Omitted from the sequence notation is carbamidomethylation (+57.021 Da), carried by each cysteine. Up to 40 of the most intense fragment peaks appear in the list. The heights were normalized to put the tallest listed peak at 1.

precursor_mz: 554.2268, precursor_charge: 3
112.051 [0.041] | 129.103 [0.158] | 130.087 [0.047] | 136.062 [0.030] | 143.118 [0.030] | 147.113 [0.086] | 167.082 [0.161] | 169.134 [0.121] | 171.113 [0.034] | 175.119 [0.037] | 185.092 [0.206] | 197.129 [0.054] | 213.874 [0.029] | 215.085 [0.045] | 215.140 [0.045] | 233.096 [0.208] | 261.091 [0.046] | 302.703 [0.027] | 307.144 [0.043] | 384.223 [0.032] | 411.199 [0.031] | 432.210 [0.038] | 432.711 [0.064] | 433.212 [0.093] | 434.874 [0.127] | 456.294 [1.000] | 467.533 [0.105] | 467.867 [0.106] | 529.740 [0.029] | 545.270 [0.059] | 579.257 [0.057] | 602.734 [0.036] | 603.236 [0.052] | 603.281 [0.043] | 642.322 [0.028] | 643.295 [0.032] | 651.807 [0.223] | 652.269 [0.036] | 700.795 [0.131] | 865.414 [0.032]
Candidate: EMPVCRQT[+79.9663]GNTCK
ID confidence: very likely, 95%
Mods: phosphorylation on T8; Elemental formula: C61H106N21O25PS3; Calculated monoisotopic mass: 1659.6568 Da; Cleavages seen: 6 of 12; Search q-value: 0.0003; Protein's organism: Homo sapiens; Precursor neutral mass: 1659.659 Da; Stretches of unproven order: E1-M2, C5-T8, G9-T11
Fragment matches: [(147.113, "y1"), (307.144, "y2"), (579.257, "y5"), (602.734, "y9^2"), (652.269, "y10^2"), (700.795, "y11^2"), (467.533, "y11^3"), (261.091, "b2"), (129.103, "y1-H2O"), (130.087, "y1-NH3"), (603.281, "y10-H3PO4^2"), (651.807, "y11-H3PO4^2"), (233.096, "a2"), (467.867, "y11^3+i"), (603.236, "y9^2+i")]

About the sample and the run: The sample originates from Homo sapiens. The sample: material: brain tissue, hippocampal formation; clinical group: Alzheimer's disease (Braak stage III-IV); extract: Fe(III)-IMAC phosphopeptide enrichment. Digestion enzyme: trypsin. Fragmentation was carried out by HCD, with Q Exactive HF as the instrument.